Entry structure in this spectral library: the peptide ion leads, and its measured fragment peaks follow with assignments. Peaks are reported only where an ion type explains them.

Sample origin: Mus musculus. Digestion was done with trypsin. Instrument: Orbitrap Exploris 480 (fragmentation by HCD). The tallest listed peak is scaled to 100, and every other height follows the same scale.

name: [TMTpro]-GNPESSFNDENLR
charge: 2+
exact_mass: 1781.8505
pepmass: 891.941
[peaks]
#1 (120.08, 9) "imm F"
#2 (158.09, 6) "y1-NH3"
#3 (175.12, 37) "y1"
#4 (271.18, 5) "y2-NH3"
#5 (288.21, 7) "y2"
#6 (305.22, 9) "whole tag"
#7 (359.12, 4) "NDE internal"
#8 (362.24, 18) "b1"
#9 (385.22, 10) "y3-NH3"
#10 (402.25, 26) "y3"
#11 (448.29, 18) "a2"
#12 (476.28, 52) "b2"
#13 (513.28, 6) "y4-H2O"
#14 (531.29, 100) "y4"
#15 (629.29, 5) "y5-NH3"
#16 (646.32, 9) "y5"
#17 (674.38, 6) "a4"
#18 (702.38, 22) "b4"
#19 (743.34, 8) "y6-NH3"
#20 (760.36, 8) "y6"
#21 (789.41, 11) "b5"
#22 (858.44, 8) "b6-H2O"
#23 (876.45, 11) "b6"
#24 (883.43, 14) "precursor-NH3²⁺"
#25 (907.44, 10) "y7"
#26 (994.47, 13) "y8"
#27 (1023.52, 6) "b7"
#28 (1081.50, 37) "y9"
#29 (1210.54, 7) "y10"
#30 (1252.59, 11) "b9"
#31 (1289.59, 6) "y11-H2O"
#32 (1290.57, 8) "y11-NH3"
#33 (1307.60, 53) "y11"
#34 (1404.62, 10) "y12-NH3"
#35 (1421.64, 10) "y12"
#36 (1495.68, 5) "b11"
Conf.: 0.99

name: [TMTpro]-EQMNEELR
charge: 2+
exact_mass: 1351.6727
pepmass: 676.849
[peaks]
#1 (158.09, 27) "y1-NH3"
#2 (175.12, 100) "y1"
#3 (271.18, 13) "y2-NH3"
#4 (288.21, 84) "y2"
#5 (305.22, 19) "whole tag"
#6 (375.14, 6) "MNE internal"
#7 (417.25, 22) "y3"
#8 (434.26, 27) "b1"
#9 (546.29, 7) "y4"
#10 (562.32, 33) "b2"
#11 (643.31, 12) "y5-NH3"
#12 (660.34, 9) "y5"
#13 (693.36, 19) "b3"
#14 (791.38, 14) "y6"
#15 (807.41, 24) "b4"
#16 (902.41, 10) "y7-NH3"
#17 (908.45, 7) "a5"
#18 (919.44, 45) "y7"
#19 (936.45, 32) "b5"
#20 (1037.50, 6) "a6"
#21 (1065.49, 30) "b6"
Conf.: 0.99

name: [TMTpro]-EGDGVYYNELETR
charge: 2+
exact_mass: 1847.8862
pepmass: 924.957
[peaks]
#1 (136.08, 19) "imm Y"
#2 (158.09, 7) "y1-NH3"
#3 (175.12, 22) "y1"
#4 (244.09, 5) "NE internal"
#5 (259.14, 7) "y2-NH3"
#6 (276.17, 38) "y2"
#7 (278.12, 3) "YN internal"
#8 (305.22, 7) "whole tag"
#9 (405.21, 3) "y3"
#10 (406.27, 7) "a1"
#11 (407.16, 4) "YNE internal"
#12 (434.26, 20) "b1"
#13 (441.18, 3) "YYN internal"
#14 (491.28, 3) "b2"
#15 (518.30, 19) "y4"
#16 (570.22, 4) "YYNE internal"
#17 (606.31, 28) "b3"
#18 (647.34, 5) "y5"
#19 (663.33, 11) "b4"
#20 (734.41, 9) "a5"
#21 (744.36, 5) "y6-NH3"
#22 (761.38, 6) "y6"
#23 (762.40, 28) "b5"
#24 (915.95, 3) "precursor-H2O²⁺"
#25 (916.45, 4) "precursor-NH3²⁺"
#26 (1087.51, 12) "y8"
#27 (1186.58, 3) "y9"
#28 (1202.58, 6) "b8"
#29 (1226.58, 4) "y10-NH3"
#30 (1243.60, 100) "y10"
#31 (1331.62, 8) "b9"
#32 (1341.61, 3) "y11-NH3"
#33 (1358.63, 5) "y11"
#34 (1415.66, 27) "y12"
#35 (1573.75, 3) "b11"
Conf.: 0.99

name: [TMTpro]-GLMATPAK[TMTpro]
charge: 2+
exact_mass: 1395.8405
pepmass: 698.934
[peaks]
#1 (305.22, 37) "whole tag"
#2 (362.24, 18) "b1"
#3 (447.33, 9) "a2"
#4 (451.32, 100) "y1"
#5 (475.32, 28) "b2"
#6 (522.36, 57) "y2"
#7 (606.37, 22) "b3"
#8 (619.42, 62) "y3"
#9 (677.40, 20) "b4"
#10 (720.46, 12) "y4"
#11 (778.46, 22) "b5"
Conf.: 0.99

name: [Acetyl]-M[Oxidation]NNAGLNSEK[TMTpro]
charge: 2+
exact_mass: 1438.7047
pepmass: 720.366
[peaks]
#1 (190.05, 100) "b1"
#2 (300.13, 18) "NNA internal"
#3 (304.10, 15) "b2"
#4 (305.22, 28) "whole tag"
#5 (357.15, 17) "NNAG internal"
#6 (401.12, 16) "b3-NH3"
#7 (418.14, 27) "b3"
#8 (425.18, 22) "b4-CH4SO"
#9 (451.32, 100) "y1"
#10 (472.15, 31) "b4-NH3"
#11 (489.18, 40) "b4"
#12 (546.20, 14) "b5"
#13 (580.37, 30) "y2"
#14 (649.39, 13) "y3-H2O"
#15 (667.40, 46) "y3"
#16 (764.42, 22) "y4-NH3"
#17 (781.45, 50) "y4"
#18 (894.53, 13) "y5"
#19 (951.55, 25) "y6"
Conf.: 0.99

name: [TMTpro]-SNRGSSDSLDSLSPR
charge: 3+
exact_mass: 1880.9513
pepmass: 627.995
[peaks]
#1 (158.09, 20) "y1-NH3"
#2 (175.12, 74) "y1"
#3 (255.15, 47) "y2-NH3"
#4 (272.17, 32) "y2"
#5 (305.22, 17) "whole tag"
#6 (331.70, 15) "b3²⁺"
#7 (504.76, 25) "b7²⁺"
#8 (559.33, 100) "y5"
#9 (662.33, 39) "b10²⁺"
#10 (674.35, 17) "y6"
#11 (705.85, 31) "b11²⁺"
#12 (874.47, 55) "y8"
#13 (1220.58, 16) "y12"
Conf.: 0.99